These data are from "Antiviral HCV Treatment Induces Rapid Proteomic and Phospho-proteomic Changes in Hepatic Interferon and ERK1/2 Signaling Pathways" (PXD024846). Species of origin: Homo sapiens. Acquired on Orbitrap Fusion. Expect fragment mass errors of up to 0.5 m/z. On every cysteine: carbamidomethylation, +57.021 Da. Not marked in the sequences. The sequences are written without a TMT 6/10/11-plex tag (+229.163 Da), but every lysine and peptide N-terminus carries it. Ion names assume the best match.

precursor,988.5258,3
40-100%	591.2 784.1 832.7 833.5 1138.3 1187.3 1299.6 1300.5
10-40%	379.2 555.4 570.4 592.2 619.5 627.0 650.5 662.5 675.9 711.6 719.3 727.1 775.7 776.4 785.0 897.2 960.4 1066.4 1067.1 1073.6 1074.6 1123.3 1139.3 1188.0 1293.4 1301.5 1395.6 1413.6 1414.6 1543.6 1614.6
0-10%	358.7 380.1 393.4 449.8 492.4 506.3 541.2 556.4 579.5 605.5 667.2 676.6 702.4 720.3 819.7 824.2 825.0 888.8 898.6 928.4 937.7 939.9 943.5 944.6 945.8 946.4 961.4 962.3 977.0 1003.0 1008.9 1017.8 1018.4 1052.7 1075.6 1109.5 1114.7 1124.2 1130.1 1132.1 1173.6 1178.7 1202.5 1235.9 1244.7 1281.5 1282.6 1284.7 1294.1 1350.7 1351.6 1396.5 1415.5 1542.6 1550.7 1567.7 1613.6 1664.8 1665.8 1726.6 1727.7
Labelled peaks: 358.7 -> b2++ | 379.2 -> y3 | 380.1 -> y3 isotope | 393.4 -> b3-H3PO4++ | 449.8 -> b4-H3PO4++ | 506.3 -> b5-H3PO4++ | 555.4 -> b5++ | 570.4 -> b6-H3PO4++ | 591.2 -> y5 | 592.2 -> y5 isotope | 619.5 -> b6++ | 627.0 -> b7-H3PO4++ | 650.5 -> y11++ | 662.5 -> b8-H3PO4++ | 675.9 -> b7++ | 711.6 -> b8++ | 719.3 -> y6 | 720.3 -> y6 isotope | 727.1 -> b9-H3PO4++ | 776.4 -> b9++ | 784.1 -> b10-H3PO4++ | 832.7 -> b11-H3PO4++ or b10++ | 897.2 -> b12-H3PO4++ | 898.6 -> b4-H3PO4 | 943.5 -> y8-NH3 | 960.4 -> y8 | 961.4 -> y8 isotope | 1017.8 -> b14-H3PO4++ | 1067.1 -> b14++ | 1073.6 -> y9 | 1074.6 -> b15-H3PO4++ | 1109.5 -> b5 | 1123.3 -> b15++ | 1138.3 -> b16-H3PO4++ | 1187.3 -> b16++ | 1202.5 -> y10 | 1235.9 -> b17++ | 1244.7 -> b18-H3PO4++ | 1282.6 -> y11-NH3 | 1293.4 -> b18++ | 1299.6 -> y11 | 1300.5 -> y11 isotope | 1350.7 -> b7 | 1395.6 -> b20++ or y12-H2O | 1413.6 -> y12 | 1414.6 -> y12 isotope | 1542.6 -> y13 | 1613.6 -> y14 | 1664.8 -> b10 | 1665.8 -> b10 isotope
Putative peptide: KES[Phospho]LLQIAENPELQLQPDGFR
Certainty: very high, 99%
Modifications: phosphorylation on S3; Chemical formula: C123[13C]8H214N31[15N]2O42P; Calculated mass: 2962.5571 Da; Precursor error: -0.5 ppm; Intensity explained: 72%; Protein: Kelch domain-containing protein 7A (KLHDC7A, Q5VTJ3); Species: Homo sapiens; Measured neutral mass: 2962.556 Da; Stretches of unproven order: K1-E2, S3-L5, G19-R21